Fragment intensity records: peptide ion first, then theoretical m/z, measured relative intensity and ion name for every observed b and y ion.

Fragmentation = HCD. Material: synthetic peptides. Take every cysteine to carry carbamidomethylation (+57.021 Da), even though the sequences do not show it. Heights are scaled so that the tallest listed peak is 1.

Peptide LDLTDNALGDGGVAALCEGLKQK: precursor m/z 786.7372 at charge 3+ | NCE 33
147.113, 0.191 <y_1>;
229.118, 0.992 <b_2>;
275.171, 0.228 <y_2>;
342.202, 0.262 <b_3>;
403.266, 0.314 <y_3>;
431.726, 0.045 <y_7(2+)>;
443.250, 0.125 <b_4>;
488.268, 0.041 <y_8(2+)>;
523.787, 0.077 <y_9(2+)>;
558.277, 0.091 <b_5>;
559.305, 0.202 <y_10(2+)>;
573.372, 0.316 <y_5>;
608.840, 0.053 <y_11(2+)>;
637.350, 0.056 <y_12(2+)>;
665.861, 0.353 <y_13(2+)>;
672.320, 0.055 <b_6>;
702.414, 0.226 <y_6>;
723.375, 0.178 <y_14(2+)>;
743.357, 0.235 <b_7>;
751.885, 1.000 <y_15(2+)>;
808.427, 0.774 <y_16(2+)>;
843.946, 0.341 <y_17(2+)>;
862.445, 0.592 <y_7>;
900.967, 0.320 <y_18(2+)>;
958.481, 0.442 <y_19(2+)>;
975.529, 0.605 <y_8>;
1009.005, 0.423 <y_20(2+)>;
1046.566, 0.596 <y_9>;
1065.547, 0.089 <y_21(2+)>;
1117.603, 0.933 <y_10>;
1123.060, 0.114 <y_22(2+)>;
1216.672, 0.090 <y_11>;
1273.693, 0.100 <y_12>;
1330.715, 0.284 <y_13>;
1445.742, 0.104 <y_14>;
1502.763, 0.407 <y_15>;
1615.847, 0.074 <y_16>

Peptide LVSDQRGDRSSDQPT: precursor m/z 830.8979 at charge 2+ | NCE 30
120.066, 0.011 <y_1>;
213.160, 0.021 <b_2>;
217.118, 0.128 <y_2>;
345.177, 0.042 <y_3>;
514.268, 0.023 <b_9(2+)>;
557.784, 0.012 <b_10(2+)>;
559.763, 0.006 <y_10(2+)>;
601.300, 0.016 <b_11(2+)>;
623.792, 0.537 <y_11(2+)>;
634.268, 0.005 <y_6>;
658.813, 1.000 <b_12(2+)>;
681.306, 0.012 <y_12(2+)>;
699.378, 0.016 <b_6>;
722.842, 0.141 <b_13(2+)>;
724.822, 0.019 <y_13(2+)>;
771.369, 0.027 <b_14(2+)>;
790.369, 0.090 <y_7>;
871.427, 0.093 <b_8>;
962.417, 0.024 <y_9>;
1316.619, 0.035 <b_12>

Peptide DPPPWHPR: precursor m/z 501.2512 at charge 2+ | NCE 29
175.119, 0.099 <y_1>;
213.087, 0.149 <b_2>;
272.172, 0.035 <y_2>;
310.140, 0.028 <b_3>;
346.685, 0.153 <y_5(2+)>;
395.211, 1.000 <y_6(2+)>;
409.231, 0.076 <y_3>;
443.738, 0.910 <y_7(2+)>;
595.310, 0.036 <y_4>;
692.363, 0.497 <y_5>;
789.415, 0.584 <y_6>

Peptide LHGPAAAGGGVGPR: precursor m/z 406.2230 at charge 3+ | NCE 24
175.119, 0.036 <y_1>;
214.634, 0.084 <y_4(2+)>;
238.634, 0.008 <b_5(2+)>;
243.145, 0.160 <y_5(2+)>;
251.150, 0.056 <b_2>;
271.656, 0.083 <y_6(2+)>;
272.172, 0.076 <y_2>;
274.153, 0.091 <b_6(2+)>;
300.167, 0.110 <y_7(2+)>;
308.172, 0.012 <b_3>;
309.672, 0.178 <b_7(2+)>;
329.193, 1.000 <y_3>;
335.685, 0.094 <y_8(2+)>;
338.182, 0.102 <b_8(2+)>;
366.693, 0.084 <b_9(2+)>;
371.204, 0.010 <y_9(2+)>;
395.204, 0.092 <b_10(2+)>;
405.224, 0.011 <b_4>;
406.722, 0.219 <y_10(2+)>;
428.262, 0.175 <y_4>;
444.738, 0.021 <b_11(2+)>;
476.262, 0.102 <b_5>;
483.759, 0.009 <y_12(2+)>;
485.283, 0.260 <y_5>;
542.305, 0.327 <y_6>;
547.299, 0.562 <b_6>;
552.289, 0.028 <y_13(2+)>;
599.326, 0.633 <y_7>;
618.336, 0.239 <b_7>;
670.363, 0.091 <y_8>;
675.357, 0.107 <b_8>;
732.379, 0.046 <b_9>;
741.400, 0.007 <y_9>;
789.400, 0.208 <b_10>

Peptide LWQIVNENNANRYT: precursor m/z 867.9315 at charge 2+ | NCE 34
120.066, 0.006 <y_1>;
283.129, 0.020 <y_2>;
300.171, 1.000 <b_2>;
428.229, 0.890 <b_3>;
439.230, 0.097 <y_3>;
541.313, 0.106 <b_4>;
553.273, 0.126 <y_4>;
624.310, 0.114 <y_5>;
640.382, 0.018 <b_5>;
738.353, 0.110 <y_6>;
754.425, 0.004 <b_6>;
852.396, 0.251 <y_7>;
883.467, 0.006 <b_7>;
981.438, 0.155 <y_8>;
997.510, 0.008 <b_8>;
1095.481, 0.544 <y_9>;
1194.550, 0.580 <y_10>;
1307.634, 0.345 <y_11>;
1435.692, 0.223 <y_12>;
1621.772, 0.006 <y_13>

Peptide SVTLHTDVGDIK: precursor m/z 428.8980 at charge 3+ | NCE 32
147.113, 0.608 <y_1>;
187.108, 0.282 <b_2>;
188.116, 0.018 <y_3(2+)>;
260.197, 1.000 <y_2>;
288.155, 0.022 <b_3>;
320.177, 0.009 <b_6(2+)>;
375.224, 0.027 <y_3>;
432.245, 0.085 <y_4>;
442.727, 0.460 <y_8(2+)>;
499.269, 0.044 <y_9(2+)>;
531.314, 0.162 <y_5>;
538.298, 0.004 <b_5>;
549.793, 0.091 <y_10(2+)>;
599.327, 0.011 <y_11(2+)>;
639.346, 0.016 <b_6>;
646.341, 0.099 <y_6>;
747.388, 0.243 <y_7>;
754.373, 0.014 <b_7>;
884.447, 0.133 <y_8>;
997.531, 0.006 <y_9>

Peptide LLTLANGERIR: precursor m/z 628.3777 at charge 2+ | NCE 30
175.119, 1.000 <y_1>;
227.175, 0.342 <b_2>;
328.223, 0.176 <b_3>;
444.304, 0.154 <y_3>;
515.294, 0.873 <y_9(2+)>;
571.836, 0.375 <y_10(2+)>;
744.411, 0.155 <y_6>;
815.448, 0.706 <y_7>;
1029.580, 0.375 <y_9>

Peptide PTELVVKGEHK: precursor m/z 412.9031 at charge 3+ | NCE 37
147.113, 0.351 <y_1>;
199.108, 0.369 <b_2>;
284.172, 0.717 <y_2>;
328.150, 0.951 <b_3>;
441.234, 0.813 <b_4>;
470.236, 1.000 <y_4>;
540.303, 0.118 <b_5>;
570.325, 0.067 <y_10(2+)>;
598.331, 0.638 <y_5>;
697.399, 0.516 <y_6>;
796.468, 0.273 <y_7>;
909.552, 0.117 <y_8>

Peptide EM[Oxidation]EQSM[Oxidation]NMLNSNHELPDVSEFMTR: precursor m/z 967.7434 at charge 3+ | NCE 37
175.119, 0.177 <y_1>;
276.167, 0.066 <y_2>;
277.085, 0.195 <b_2>;
407.207, 0.060 <y_3>;
554.276, 0.188 <y_4>;
683.318, 0.059 <y_5>;
770.350, 0.178 <y_6>;
869.419, 0.464 <y_7>;
944.947, 0.045 <y_16(2+)>;
984.445, 0.117 <y_8>;
1010.467, 0.059 <y_17(2+)>;
1067.488, 0.038 <y_18(2+)>;
1081.498, 1.000 <y_9>;
1194.582, 0.359 <y_10>;
1323.625, 0.203 <y_11>;
1460.684, 0.121 <y_12>;
1775.802, 0.058 <y_15>

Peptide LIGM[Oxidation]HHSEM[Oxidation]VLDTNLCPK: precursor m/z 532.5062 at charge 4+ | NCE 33
147.113, 0.193 <y_1>;
227.175, 0.107 <b_2>;
244.166, 0.490 <y_2>;
259.144, 0.020 <y_4(2+)>;
284.197, 0.017 <b_3>;
356.825, 0.065 <b_9(3+)>;
404.196, 0.268 <y_3>;
461.216, 0.241 <b_8(2+)>;
517.280, 0.232 <y_4>;
534.734, 1.000 <b_9(2+)>;
575.276, 0.026 <b_15(3+)>;
584.268, 0.373 <b_10(2+)>;
631.323, 0.177 <y_5>;
640.810, 0.032 <b_11(2+)>;
698.323, 0.099 <b_12(2+)>;
732.371, 0.130 <y_6>;
847.398, 0.246 <y_7>;
921.425, 0.025 <b_8>;
960.482, 0.020 <y_8>

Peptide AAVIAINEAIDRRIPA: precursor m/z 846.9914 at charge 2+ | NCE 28
143.081, 0.016 <b_2>;
187.108, 0.187 <y_2>;
242.150, 0.199 <b_3>;
300.192, 0.017 <y_3>;
355.234, 0.122 <b_4>;
426.271, 0.251 <b_5>;
456.293, 0.125 <y_4>;
520.796, 0.015 <y_9(2+)>;
539.355, 0.130 <b_6>;
577.817, 0.027 <y_10(2+)>;
612.394, 1.000 <y_5>;
634.359, 0.024 <y_11(2+)>;
653.398, 0.027 <b_7>;
669.878, 0.047 <y_12(2+)>;
697.399, 0.372 <b_13(2+)>;
726.420, 0.050 <y_13(2+)>;
753.941, 0.305 <b_14(2+)>;
775.954, 0.034 <y_14(2+)>;
782.441, 0.101 <b_8>;
802.468, 0.033 <b_15(2+)>;
811.473, 0.463 <y_15(2+)>;
853.478, 0.098 <b_9>;
911.542, 0.060 <y_8>;
1081.589, 0.121 <b_11>;
1154.628, 0.017 <y_10>;
1237.690, 0.022 <b_12>

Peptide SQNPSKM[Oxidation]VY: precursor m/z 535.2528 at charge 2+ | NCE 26
182.081, 0.433 <y_1>;
216.098, 1.000 <b_2>;
281.150, 0.163 <y_2>;
330.141, 0.274 <b_3>;
370.686, 0.041 <y_6(2+)>;
395.182, 0.236 <b_7(2+)>;
427.707, 0.125 <y_7(2+)>;
428.185, 0.041 <y_3>;
444.716, 0.172 <b_8(2+)>;
491.737, 0.027 <y_8(2+)>;
514.226, 0.020 <b_5>;
556.280, 0.052 <y_4>;
642.321, 0.140 <b_6>;
643.312, 0.096 <y_5>;
740.365, 0.948 <y_6>;
789.356, 0.377 <b_7>;
854.408, 0.766 <y_7>;
888.424, 0.360 <b_8>

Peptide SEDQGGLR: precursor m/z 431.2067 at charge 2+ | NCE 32
175.119, 0.569 <y_1>;
217.082, 0.342 <b_2>;
332.109, 0.063 <b_3>;
345.224, 0.080 <y_3>;
402.246, 0.500 <y_4>;
530.305, 0.440 <y_5>;
645.331, 1.000 <y_6>